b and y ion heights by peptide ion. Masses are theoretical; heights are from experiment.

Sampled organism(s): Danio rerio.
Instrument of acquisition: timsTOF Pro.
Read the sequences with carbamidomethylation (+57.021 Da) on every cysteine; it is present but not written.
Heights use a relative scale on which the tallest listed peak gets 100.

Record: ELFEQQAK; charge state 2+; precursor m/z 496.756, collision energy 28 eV
243.134;11 <b2>
346.208;48 <y3>
390.202;26 <b3>
474.267;49 <y4>
519.245;14 <b4>
603.310;100 <y5>
647.304;4 <b5>
750.378;55 <y6>
775.362;9 <b6>
863.462;4 <y7>

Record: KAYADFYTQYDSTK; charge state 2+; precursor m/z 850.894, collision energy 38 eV
248.160;76 <y2>
335.193;90 <y3>
363.203;67 <b3>
434.240;49 <b4>
450.219;32 <y4>
549.267;100 <b5>
613.283;17 <y5>
696.335;70 <b6>
741.341;41 <y6>
842.389;17 <y7>
859.398;65 <b7>
1005.452;35 <y8>
1088.505;49 <b9>
1152.521;17 <y9>
1267.548;30 <y10>
1338.585;14 <y11>
1572.685;38 <y13>

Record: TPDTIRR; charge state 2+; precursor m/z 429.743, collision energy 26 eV
314.135;59 <b3>
331.220;22 <y2>
415.182;72 <b4>
444.304;49 <y3>
528.266;42 <b5>
545.352;64 <y4>
660.379;51 <y5>
684.367;51 <b6>
757.432;100 <y6>

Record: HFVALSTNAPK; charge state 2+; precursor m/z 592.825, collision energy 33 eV
244.166;59 <y2>
285.135;91 <b2>
315.203;31 <y3>
384.203;100 <b3>
429.246;33 <y4>
455.240;96 <b4>
530.293;51 <y5>
568.324;29 <b5>
617.325;48 <y6>
655.356;36 <b6>
730.409;45 <y7>
756.404;10 <b7>
801.446;43 <y8>
870.447;10 <b8>
900.515;49 <y9>
941.484;22 <b9>
1047.583;23 <y10>

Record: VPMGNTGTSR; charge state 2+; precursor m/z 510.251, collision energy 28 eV
262.151;26 <y2>
328.169;27 <b3>
420.220;28 <y4>
499.233;19 <b5>
521.268;21 <y5>
600.281;5 <b6>
635.311;5 <y6>
657.302;25 <b7>
692.332;66 <y7>
758.350;7 <b8>
823.373;100 <y8>
920.425;13 <y9>

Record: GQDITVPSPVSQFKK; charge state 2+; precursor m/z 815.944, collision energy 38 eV
186.087;53 <b2>
275.208;47 <y2>
301.114;89 <b3>
414.198;34 <b4>
422.276;27 <y3>
515.246;100 <b5>
550.335;42 <y4>
614.314;48 <b6>
637.367;43 <y5>
798.399;12 <b8>
833.488;75 <y7>
895.452;35 <b9>
920.520;10 <y8>
1017.573;45 <y9>
1116.641;27 <y10>
1217.689;40 <y11>

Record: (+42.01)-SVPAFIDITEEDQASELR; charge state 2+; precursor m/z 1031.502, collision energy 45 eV
229.118;19 <b2>
288.203;98 <y2>
326.171;31 <b3>
397.208;51 <b4>
417.246;6 <y3>
504.278;25 <y4>
544.277;100 <b5>
575.315;15 <y5>
657.361;28 <b6>
703.373;10 <y6>
772.388;15 <b7>
818.400;11 <y7>
885.472;13 <b8>
947.443;8 <y8>
986.519;17 <b9>
1076.485;9 <y9>
1177.533;9 <y10>
1290.617;15 <y11>
1405.644;9 <y12>
1518.728;9 <y13>

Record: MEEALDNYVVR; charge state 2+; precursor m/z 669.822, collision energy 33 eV
261.090;33 <b2>
274.187;31 <y2>
373.256;31 <y3>
390.133;73 <b3>
461.170;93 <b4>
536.319;61 <y4>
574.254;14 <b5>
650.362;56 <y5>
765.389;40 <y6>
878.473;100 <y7>
949.510;60 <y8>
1078.553;77 <y9>
1207.595;57 <y10>

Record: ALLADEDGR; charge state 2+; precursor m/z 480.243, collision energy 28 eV
232.140;6 <y2>
298.213;7 <b3>
347.167;7 <y3>
476.210;39 <y4>
484.277;2 <b5>
591.237;44 <y5>
662.274;100 <y6>
775.358;41 <y7>
888.442;7 <y8>

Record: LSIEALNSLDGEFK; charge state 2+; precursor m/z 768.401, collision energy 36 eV
294.181;13 <y2>
314.207;9 <b3>
423.224;13 <y3>
443.250;52 <b4>
480.245;34 <y4>
514.287;31 <b5>
595.272;35 <y5>
627.371;20 <b6>
708.356;29 <y6>
741.414;2 <b7>
795.388;42 <y7>
828.446;10 <b8>
909.431;100 <y8>
1022.515;69 <y9>
1056.557;5 <b10>
1093.552;32 <y10>
1222.595;8 <y11>
1335.679;5 <y12>

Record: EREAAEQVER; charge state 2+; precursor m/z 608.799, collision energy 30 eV
304.162;100 <y2>
531.289;58 <y4>
660.331;19 <y5>
686.310;27 <b6>
731.368;17 <y6>
814.369;17 <b7>
913.437;21 <b8>
931.448;46 <y8>

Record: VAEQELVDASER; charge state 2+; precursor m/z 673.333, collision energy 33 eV
300.155;24 <b3>
304.162;24 <y2>
391.194;21 <y3>
428.214;13 <b4>
462.231;62 <y4>
557.257;32 <b5>
577.258;100 <y5>
670.341;13 <b6>
676.326;62 <y6>
769.409;10 <b7>
789.410;97 <y7>
884.436;10 <b8>
918.453;72 <y8>
1046.511;4 <y9>
1175.554;10 <y10>
1246.591;19 <y11>

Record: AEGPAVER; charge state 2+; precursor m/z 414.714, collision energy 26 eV
201.087;5 <b2>
258.108;8 <b3>
304.162;17 <y2>
355.161;5 <b4>
403.230;48 <y3>
474.267;100 <y4>
571.320;8 <y5>
628.341;6 <y6>
654.309;6 <b7>
757.384;8 <y7>